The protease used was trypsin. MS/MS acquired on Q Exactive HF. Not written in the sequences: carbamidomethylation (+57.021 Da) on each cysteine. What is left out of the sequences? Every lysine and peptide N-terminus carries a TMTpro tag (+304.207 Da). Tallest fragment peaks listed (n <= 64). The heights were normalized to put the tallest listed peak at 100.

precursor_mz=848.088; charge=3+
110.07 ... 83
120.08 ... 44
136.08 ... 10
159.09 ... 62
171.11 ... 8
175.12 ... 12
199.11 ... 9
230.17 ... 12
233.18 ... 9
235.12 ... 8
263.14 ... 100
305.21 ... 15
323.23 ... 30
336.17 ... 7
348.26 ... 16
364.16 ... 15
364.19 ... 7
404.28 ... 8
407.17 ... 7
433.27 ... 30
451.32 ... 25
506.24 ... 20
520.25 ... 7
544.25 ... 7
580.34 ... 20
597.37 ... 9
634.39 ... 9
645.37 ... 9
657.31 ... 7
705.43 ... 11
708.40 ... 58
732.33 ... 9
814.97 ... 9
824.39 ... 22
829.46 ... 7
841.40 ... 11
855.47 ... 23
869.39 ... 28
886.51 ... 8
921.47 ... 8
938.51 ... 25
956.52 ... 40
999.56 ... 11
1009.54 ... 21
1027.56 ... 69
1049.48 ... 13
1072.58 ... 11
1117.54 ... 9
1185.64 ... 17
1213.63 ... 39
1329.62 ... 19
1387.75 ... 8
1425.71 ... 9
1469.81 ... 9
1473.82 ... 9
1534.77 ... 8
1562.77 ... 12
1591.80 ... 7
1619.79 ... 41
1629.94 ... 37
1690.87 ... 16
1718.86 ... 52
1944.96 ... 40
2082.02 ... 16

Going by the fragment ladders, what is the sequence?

The neutral mass calculated from the precursor m/z 848.088 and charge 3+ is 2541.242 Da.

y-ion series, C-terminus onward, starting at 19.018 (water plus a proton):
y2 263.14: +244.12 = tentatively F + P, or L/I + M, order unknown
y3 364.19: +101.05 = T
y? 824.39: +460.20 = residues left unassigned
y? 1117.54: +293.15 = tentatively H + R, order unknown
y? 1329.62: +212.08 = tentatively D + P, order unknown
Going from the last y ion to the whole peptide (MH+): 1212.63 = residues left unassigned

b ladder from the N-terminus, baseline proton = 1.007:
b1 433.27: +432.26 = Q with the terminal +304.21
b2 580.34: +147.07 = F
b3 708.40: +128.06 = Q
b4 855.47: +147.07 = F
b5 956.52: +101.05 = T
b6 1027.56: +71.04 = A
b7 1213.63: +186.07 = W
b9 1425.71: +212.08 = tentatively D + P, order unknown
b10 1562.77: +137.06 = H
b11 1619.79: +57.02 = G
b12 1718.86: +99.07 = V
b14 1944.96: +226.10 = tentatively E + P, order unknown
b15 2082.02: +137.06 = H

Joining the ladders at b 2082.02 and y 364.19: 97.05 = P

Together the steps give QFQFTAW{212.08}HGV{226.10}HPT{244.12}, with each open stretch written as its mass.

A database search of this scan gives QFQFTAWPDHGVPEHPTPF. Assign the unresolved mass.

212.08: PD, 212.080 by calculation
226.10: PE, 226.095 by calculation
244.12: PF, 244.121 by calculation
Total: 2541.240 Da calculated, 2541.242 Da from the precursor.

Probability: 99%
What each peak is:
263.14  y2
110.07  H immonium
1027.56  b6
159.09  W immonium
708.40  b3
1718.86  b12
120.08  F immonium
1619.79  b11
1944.96  b14
956.52  b5
1213.63  b7
433.27  b1
938.51  b5-H2O
855.47  b4
824.39  y7
1009.54  b6-H2O
506.24  internal FTAW
580.34  b2
1329.62  y12
1185.64  a7
1690.87  a12
2082.02  b15
364.16  internal PEH
305.21  intact tag
1562.77  b10
999.56  a6
1117.54  y10
1425.71  b9
199.11  internal PT
235.12  internal HP
1534.77  a10
171.11  internal PT-CO
364.19  y3
407.17  internal PDHG
336.17  internal HPT
1591.80  a11